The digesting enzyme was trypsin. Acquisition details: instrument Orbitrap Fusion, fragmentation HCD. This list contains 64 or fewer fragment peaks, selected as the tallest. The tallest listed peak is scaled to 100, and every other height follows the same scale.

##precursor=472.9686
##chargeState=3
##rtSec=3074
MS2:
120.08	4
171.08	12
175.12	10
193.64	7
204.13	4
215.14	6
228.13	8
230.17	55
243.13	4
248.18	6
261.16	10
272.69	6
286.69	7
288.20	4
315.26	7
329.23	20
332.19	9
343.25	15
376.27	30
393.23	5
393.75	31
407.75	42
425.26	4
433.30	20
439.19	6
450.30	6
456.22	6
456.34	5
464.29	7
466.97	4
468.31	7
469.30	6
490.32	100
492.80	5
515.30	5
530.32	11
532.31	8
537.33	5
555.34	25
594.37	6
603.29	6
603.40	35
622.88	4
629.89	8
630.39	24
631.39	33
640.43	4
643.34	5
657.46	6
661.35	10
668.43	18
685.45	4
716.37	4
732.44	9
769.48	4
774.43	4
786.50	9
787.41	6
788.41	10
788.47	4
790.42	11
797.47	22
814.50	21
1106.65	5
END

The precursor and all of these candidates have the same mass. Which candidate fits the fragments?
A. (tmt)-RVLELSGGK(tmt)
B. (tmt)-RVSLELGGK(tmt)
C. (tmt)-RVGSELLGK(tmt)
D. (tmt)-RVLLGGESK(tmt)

(B)

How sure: 0.99
Peak annotations:
193.64	b1 2+
215.14	LE-CO internal
228.13	LGG internal
230.17	intact tag
243.13	LE internal
286.69	b3 2+
376.27	y1
407.75	b5 2+
433.30	y2
464.29	b6 2+
466.97	parent-H2O 3+
468.31	b2-NH3
490.32	y3
492.80	b7 2+
555.34	b3-NH3
603.40	y4
657.46	a4
668.43	b4-NH3
685.45	b4
732.44	y5
786.50	a5
797.47	b5-NH3
814.50	b5